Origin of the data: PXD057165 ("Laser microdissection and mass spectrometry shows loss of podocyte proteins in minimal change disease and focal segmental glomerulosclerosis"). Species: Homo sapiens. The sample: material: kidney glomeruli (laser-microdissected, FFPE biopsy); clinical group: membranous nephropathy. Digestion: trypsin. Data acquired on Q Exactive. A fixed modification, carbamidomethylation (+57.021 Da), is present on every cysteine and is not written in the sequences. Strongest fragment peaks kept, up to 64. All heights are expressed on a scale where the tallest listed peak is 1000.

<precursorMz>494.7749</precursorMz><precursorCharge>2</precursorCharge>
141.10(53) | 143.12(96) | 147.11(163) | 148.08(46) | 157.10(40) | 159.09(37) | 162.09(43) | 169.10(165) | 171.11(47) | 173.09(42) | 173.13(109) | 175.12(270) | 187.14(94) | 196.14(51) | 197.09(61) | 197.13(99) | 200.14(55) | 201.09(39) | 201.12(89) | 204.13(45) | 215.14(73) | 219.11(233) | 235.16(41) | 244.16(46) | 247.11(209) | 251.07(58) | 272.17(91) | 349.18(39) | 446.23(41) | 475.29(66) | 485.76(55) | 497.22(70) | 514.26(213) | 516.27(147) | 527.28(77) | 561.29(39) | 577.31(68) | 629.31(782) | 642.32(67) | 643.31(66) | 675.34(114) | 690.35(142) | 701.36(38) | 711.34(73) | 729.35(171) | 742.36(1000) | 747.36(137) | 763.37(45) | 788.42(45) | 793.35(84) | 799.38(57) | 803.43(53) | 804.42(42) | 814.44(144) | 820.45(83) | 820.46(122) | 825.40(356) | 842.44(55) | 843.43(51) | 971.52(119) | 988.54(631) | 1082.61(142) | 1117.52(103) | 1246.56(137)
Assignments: 147.11 (y1 +K); 475.29 (y5); 514.26 (b4); 642.32 (b6 +AG); 729.35 (b7 +S); 842.44 (b8 +L); 711.34 (b7-H2O); 825.40 (b8-NH3); 701.36 (a7); 814.44 (a8); 988.54 (p)
Ranking: {"RLEN[Deamidated]AGSLK": "95%"}
Modifications: deamidation on N4
Molecular formula: C41H73N13O15
Precursor error: +0.3 ppm
Share of listed intensity explained: 25%
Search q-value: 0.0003
Protein: Myosin light chain kinase, smooth muscle (MYLK, Q15746)
Taxon: Homo sapiens
Order not fixed by the main ion series: R1-N4, A5-G6